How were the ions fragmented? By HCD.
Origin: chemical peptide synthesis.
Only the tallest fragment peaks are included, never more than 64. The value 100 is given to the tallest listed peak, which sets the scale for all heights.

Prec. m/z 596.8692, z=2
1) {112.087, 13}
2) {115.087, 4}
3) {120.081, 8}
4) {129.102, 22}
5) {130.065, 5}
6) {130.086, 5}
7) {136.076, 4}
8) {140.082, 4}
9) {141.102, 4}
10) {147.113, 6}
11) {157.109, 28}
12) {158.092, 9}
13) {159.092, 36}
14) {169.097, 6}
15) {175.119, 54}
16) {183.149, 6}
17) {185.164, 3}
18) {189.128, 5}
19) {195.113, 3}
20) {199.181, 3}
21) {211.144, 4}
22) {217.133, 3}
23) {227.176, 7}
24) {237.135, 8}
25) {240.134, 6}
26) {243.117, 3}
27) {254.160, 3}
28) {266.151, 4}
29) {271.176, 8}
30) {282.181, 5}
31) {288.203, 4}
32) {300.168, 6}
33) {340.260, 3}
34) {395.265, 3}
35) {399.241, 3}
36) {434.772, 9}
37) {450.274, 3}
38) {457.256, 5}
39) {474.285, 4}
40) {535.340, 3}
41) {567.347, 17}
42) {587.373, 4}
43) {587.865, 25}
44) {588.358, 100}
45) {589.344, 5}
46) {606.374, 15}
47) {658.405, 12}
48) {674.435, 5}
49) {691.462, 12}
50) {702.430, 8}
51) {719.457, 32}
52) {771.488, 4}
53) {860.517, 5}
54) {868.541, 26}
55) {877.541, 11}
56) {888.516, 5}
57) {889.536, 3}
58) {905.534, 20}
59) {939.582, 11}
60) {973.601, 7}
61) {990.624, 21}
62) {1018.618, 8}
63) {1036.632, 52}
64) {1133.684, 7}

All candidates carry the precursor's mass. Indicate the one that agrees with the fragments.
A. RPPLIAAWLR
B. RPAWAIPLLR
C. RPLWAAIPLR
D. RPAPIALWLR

Choice D, RPAPIALWLR. The b and y ion matches total 9 for A, 9 for B, 7 for C and 16 for D.

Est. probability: 99%
Identified fragments:
mz,ion
588.36,precursor-NH3^2+
175.12,y1
1036.63,y9
159.09,W immonium
719.46,b7
157.11,y1-H2O
868.54,y7
587.87,precursor-H2O^2+
990.62,a9
905.53,b8
606.37,b6
112.09,R-NH3 immonium
691.46,a7
658.41,y5
939.58,y8
877.54,a8
434.77,y7^2+
158.09,y1-NH3
702.43,b7-NH3
271.18,y2-NH3
1018.62,b9
237.14,b2-NH3
169.10,PA internal
183.15,PI-CO internal
300.17,LW internal
589.34,b6-NH3
282.18,API internal
457.26,y3-NH3
888.52,b8-NH3
266.15,PAP internal
587.37,y4
771.49,y6
288.20,y2
474.29,y3
141.10,PA-CO internal
211.14,PI internal
535.34,b5
450.27,PAPIA internal
395.27,PIAL internal
254.16,b2